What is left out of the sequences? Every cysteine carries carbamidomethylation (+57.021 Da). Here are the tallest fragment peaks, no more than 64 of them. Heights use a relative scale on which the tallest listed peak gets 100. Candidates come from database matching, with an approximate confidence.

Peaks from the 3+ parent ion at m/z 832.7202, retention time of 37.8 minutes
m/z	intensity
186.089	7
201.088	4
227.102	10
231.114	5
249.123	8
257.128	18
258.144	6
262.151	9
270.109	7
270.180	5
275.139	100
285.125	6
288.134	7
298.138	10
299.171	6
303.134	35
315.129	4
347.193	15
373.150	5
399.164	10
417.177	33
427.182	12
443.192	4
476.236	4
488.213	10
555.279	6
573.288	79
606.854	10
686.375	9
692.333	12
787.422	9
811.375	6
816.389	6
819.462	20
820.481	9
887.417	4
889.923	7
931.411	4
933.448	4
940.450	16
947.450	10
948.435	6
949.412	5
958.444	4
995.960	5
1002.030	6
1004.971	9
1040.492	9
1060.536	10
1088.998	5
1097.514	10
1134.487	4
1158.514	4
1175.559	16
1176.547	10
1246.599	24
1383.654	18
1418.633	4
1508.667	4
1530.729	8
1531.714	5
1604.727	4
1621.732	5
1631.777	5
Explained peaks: int(NA) at 186.089 | int(AE) at 201.088 | int(PE) at 227.102 | int(TF-18) at 231.114 | int(TF) at 249.123 | y2-18 at 258.144 | a2 at 275.139 | b2-18 at 285.125 | int(PEA) at 298.138 | b2 at 303.134 | int(NAE) at 315.129 | y3 at 347.193 | b3-18 at 399.164 | b3 at 417.177 | int(PEAE) at 427.182 | y4 at 476.236 | b4 at 488.213 | y5-18 at 555.279 | y5 at 573.288 | y6 at 686.375 | y12^2+ at 692.333 | y7 at 787.422 | y14^2+ at 816.389 | y15^2+ at 889.923 | y16^2+ at 940.450 | y8 at 947.450 | y17-18^2+ at 995.960 | y17^2+ at 1004.971 | y18^2+ at 1040.492 | y9 at 1060.536 | y19-17^2+ at 1088.998 | y19^2+ at 1097.514 | y10 at 1175.559 | y11 at 1246.599 | y12 at 1383.654 | y13 at 1530.729 | y14 at 1631.777
Potential peptides:
#1 (+26)-EFNAETFTFHADLCTLPEAEK	85%
Mods: an acetaldehyde adduct on the N-terminus | Error: +2.9 ppm | Explained intensity: 75% | Backbone bonds with an ion: 17 of 20

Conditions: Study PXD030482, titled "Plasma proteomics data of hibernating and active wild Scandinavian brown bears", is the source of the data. The sample material stems from Ursus arctos arctos. Sample conditions: material: blood plasma (EDTA); extract: 50K MWCO filter permeate. Digestion of the proteins employed trypsin. MS/MS on Q Exactive HF, fragmentation by HCD.